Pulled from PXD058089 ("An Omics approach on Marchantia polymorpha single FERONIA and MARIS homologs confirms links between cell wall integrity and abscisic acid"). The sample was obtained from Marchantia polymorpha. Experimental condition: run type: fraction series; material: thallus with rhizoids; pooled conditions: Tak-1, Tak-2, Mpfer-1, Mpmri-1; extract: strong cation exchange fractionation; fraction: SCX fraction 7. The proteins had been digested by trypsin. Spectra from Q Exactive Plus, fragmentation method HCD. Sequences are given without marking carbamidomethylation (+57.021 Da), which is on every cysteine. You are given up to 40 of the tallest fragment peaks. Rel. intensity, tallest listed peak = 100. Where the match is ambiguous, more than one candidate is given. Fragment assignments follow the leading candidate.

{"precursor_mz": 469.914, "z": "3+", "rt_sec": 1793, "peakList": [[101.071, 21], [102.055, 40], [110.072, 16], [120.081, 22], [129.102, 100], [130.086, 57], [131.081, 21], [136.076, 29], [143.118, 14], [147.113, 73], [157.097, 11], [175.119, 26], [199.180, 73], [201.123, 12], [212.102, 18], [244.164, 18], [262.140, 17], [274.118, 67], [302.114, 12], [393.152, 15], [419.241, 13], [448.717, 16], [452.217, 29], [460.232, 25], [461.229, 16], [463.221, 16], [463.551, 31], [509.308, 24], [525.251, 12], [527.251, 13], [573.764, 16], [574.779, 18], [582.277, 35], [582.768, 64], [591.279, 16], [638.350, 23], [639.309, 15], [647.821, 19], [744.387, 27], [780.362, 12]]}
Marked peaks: y1 = 147.113, y2 = 262.140, y7 = 744.387, y10^2+ = 527.251, y11^2+ = 591.279, y12^2+ = 647.821, y1-H2O = 129.102, y1-NH3 = 130.086, y9-NH3^2+ = 461.229, y11-H2O^2+ = 582.277, y11-NH3^2+ = 582.768, y12-NH3^2+ = 639.309, a2 = 199.180, Imm-Q = 101.071, Imm-H = 110.072
Match: IIQDGHGPQSLDK (confidence 99%)
Theoretical neutral mass: 1406.7154 Da | Share of listed intensity explained: 51% | Bond coverage: 6 of 12 | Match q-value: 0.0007 | Protein match: Transglycosylase SLT domain-containing protein (AXG93_879s1130, A0A176WTP7) | Species: Marchantia polymorpha | Residues the ladder does not order: D4-H6, G7-L11